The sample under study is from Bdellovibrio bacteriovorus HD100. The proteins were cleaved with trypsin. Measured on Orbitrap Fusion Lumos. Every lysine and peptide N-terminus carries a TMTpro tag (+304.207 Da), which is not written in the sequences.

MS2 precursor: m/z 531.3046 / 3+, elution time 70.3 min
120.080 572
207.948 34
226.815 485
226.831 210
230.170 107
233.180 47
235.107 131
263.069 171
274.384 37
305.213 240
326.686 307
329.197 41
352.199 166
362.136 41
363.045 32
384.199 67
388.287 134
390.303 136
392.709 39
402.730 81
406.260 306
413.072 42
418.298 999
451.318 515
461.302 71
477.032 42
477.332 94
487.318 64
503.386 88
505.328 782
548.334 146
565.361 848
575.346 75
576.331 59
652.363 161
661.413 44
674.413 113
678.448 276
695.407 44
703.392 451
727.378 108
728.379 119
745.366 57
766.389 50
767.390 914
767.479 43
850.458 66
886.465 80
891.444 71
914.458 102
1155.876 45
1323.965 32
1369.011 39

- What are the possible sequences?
  TVM(+15.99)DFLNK
Certainty: 0.99

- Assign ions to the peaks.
  - 451.318: y1
- 565.361: y2
- 678.448: y3
- 406.260: b1
- 505.328: b2
- 652.363: b3
- 767.390: b4
- 914.458: b5
- 548.334: y2-NH3
- 661.413: y3-NH3
- 487.318: b2-H2O
- 703.392: b4-CH4SO
- 850.458: b5-CH4SO
- 477.332: a2
- 886.465: a5
- 263.069: internal-M(+15.99)D
- 362.136: internal-VM(+15.99)D
- 120.080: imm. F
- 305.213: cleaved tag

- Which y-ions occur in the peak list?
  y1, y2 and y3.

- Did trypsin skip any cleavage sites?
  The peptide contains none.

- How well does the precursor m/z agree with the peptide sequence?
  Using the theoretical m/z of 531.3052, one obtains an error of -1.1 ppm.